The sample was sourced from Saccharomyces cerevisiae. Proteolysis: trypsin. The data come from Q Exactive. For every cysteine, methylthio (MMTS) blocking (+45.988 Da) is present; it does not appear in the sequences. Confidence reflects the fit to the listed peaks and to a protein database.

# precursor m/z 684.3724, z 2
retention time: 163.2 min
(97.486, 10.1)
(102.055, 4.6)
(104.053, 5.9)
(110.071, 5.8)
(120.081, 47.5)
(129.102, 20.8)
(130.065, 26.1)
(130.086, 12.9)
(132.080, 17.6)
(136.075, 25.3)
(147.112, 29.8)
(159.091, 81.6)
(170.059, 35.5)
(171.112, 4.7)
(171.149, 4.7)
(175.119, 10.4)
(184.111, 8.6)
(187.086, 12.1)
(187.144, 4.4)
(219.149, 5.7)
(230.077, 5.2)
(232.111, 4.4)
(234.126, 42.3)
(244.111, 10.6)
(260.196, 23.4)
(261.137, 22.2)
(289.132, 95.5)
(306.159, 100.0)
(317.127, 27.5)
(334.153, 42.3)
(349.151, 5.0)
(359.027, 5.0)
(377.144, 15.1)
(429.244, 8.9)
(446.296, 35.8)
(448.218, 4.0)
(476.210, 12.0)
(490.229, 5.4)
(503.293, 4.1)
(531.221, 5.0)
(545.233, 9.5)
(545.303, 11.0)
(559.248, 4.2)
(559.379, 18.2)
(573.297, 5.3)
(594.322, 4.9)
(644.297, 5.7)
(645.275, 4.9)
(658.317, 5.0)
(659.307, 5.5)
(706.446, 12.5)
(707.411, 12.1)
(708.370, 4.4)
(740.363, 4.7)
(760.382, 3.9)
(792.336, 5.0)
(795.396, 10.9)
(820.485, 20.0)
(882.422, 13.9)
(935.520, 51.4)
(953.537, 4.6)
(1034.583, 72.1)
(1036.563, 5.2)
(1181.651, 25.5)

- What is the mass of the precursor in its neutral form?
  It is 1366.730 Da, since (m/z − 1.00728) × 2 gives that value.

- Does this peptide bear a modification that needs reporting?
  No, none to report.

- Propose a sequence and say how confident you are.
  WFVDNFISVLK
Match probability: 0.99
Close rivals: none close

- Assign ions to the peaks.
  306.159 a2+ | 159.091 W immonium | 1034.583 y9+ | 935.520 y8+ | 120.081 F immonium | 334.153 b2+ | 446.296 y4+ | 147.112 y1+ | 1181.651 y10+ | 260.196 y2+ | 129.102 y1-H2O+ | 820.485 y7+ | 559.379 y5+ | 377.144 internal DNF | 130.086 y1-NH3+ | 706.446 y6+ | 476.210 internal FVDN | 490.229 internal DNFI | 230.077 internal DN | 792.336 b6-NH3+

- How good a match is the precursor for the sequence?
  Taking 684.3715 as the calculated m/z, the error equals +1.3 ppm.